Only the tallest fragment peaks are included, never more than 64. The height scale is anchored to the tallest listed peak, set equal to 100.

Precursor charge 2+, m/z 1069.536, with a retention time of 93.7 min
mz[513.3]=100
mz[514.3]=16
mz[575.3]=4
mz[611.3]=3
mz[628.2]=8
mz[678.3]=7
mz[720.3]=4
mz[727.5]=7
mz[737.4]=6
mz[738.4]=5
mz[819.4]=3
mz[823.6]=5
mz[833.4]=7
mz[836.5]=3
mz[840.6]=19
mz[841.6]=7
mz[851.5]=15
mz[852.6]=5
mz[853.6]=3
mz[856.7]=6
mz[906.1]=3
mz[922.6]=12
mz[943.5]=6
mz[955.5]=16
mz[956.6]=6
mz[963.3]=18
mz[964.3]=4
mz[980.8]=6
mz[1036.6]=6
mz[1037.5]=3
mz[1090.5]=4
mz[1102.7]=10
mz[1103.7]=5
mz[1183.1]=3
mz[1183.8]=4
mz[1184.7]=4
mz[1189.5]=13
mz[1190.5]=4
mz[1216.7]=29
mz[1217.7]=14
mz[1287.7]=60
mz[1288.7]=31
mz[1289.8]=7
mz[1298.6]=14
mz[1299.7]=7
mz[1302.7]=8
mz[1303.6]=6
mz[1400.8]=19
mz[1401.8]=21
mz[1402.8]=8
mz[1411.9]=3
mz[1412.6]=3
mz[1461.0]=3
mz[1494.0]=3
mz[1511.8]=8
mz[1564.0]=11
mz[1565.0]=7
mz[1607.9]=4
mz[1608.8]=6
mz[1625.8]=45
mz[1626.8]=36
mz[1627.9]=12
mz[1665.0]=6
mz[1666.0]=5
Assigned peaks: 513.3 (y5+); 514.3 (y5+ isotope); 575.3 (b5+); 611.3 (y6-NH3+); 720.3 (b6-H2O+); 727.5 (y7+); 738.4 (b6+); 833.4 (b7-H2O+); 840.6 (y8+); 841.6 (y8+ isotope); 851.5 (b7+); 852.6 (b7+ isotope); 922.6 (b8+); 955.5 (y9+); 956.6 (y9+ isotope); 1036.6 (b9+); 1037.5 (b9+ isotope); 1102.7 (y10+); 1103.7 (y10+ isotope); 1183.8 (b10+); 1184.7 (b10+ isotope); 1216.7 (y11+); 1217.7 (y11+ isotope); 1287.7 (y12+); 1288.7 (y12+ isotope); 1298.6 (b11+); 1299.7 (b11+ isotope); 1400.8 (y13+); 1401.8 (y13+ isotope); 1411.9 (b12+); 1564.0 (y14+); 1565.0 (y14+ isotope); 1607.9 (b14-H2O+); 1608.8 (b14-NH3+); 1625.8 (b14+); 1626.8 (b14+ isotope); 1665.0 (y15+); 1666.0 (y15+ isotope)
Suggested sequence: KDETTYIANFDIVDPLAGR
Estimated confidence: good
Modifications: none
Theoretical neutral mass: 2137.0691 Da
Intensity explained: 78%
From protein: DUF1410 domain-containing protein (mhp446, Q600K9)
Residues: 1652-1670
Organism: Mesomycoplasma hyopneumoniae
Neutral mass: 2137.057 Da
Order not fixed by the main ion series: K1-T4, V13-D14, P15-R19

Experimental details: The study covers Mesomycoplasma hyopneumoniae 232 and Mycoplasma feriruminatoris. Washed cell pellets lysed in urea or SDS (FASP) buffer, reduced, alkylated, digested with Lys-C then trypsin, C18 desalted; nanoLC C18 120 min gradient on LTQ-Orbitrap Velos Pro, positive DDA top-20 CID. Sample conditions: strain: 232; material: cells; medium: Hayflick medium without glucose with 0.5% sodium pyruvate; time: 48 h growth. The sample was digested using trypsin. The spectra come from LTQ Orbitrap Velos, and fragmentation was by CID. Fragment tolerance: 0.5 m/z.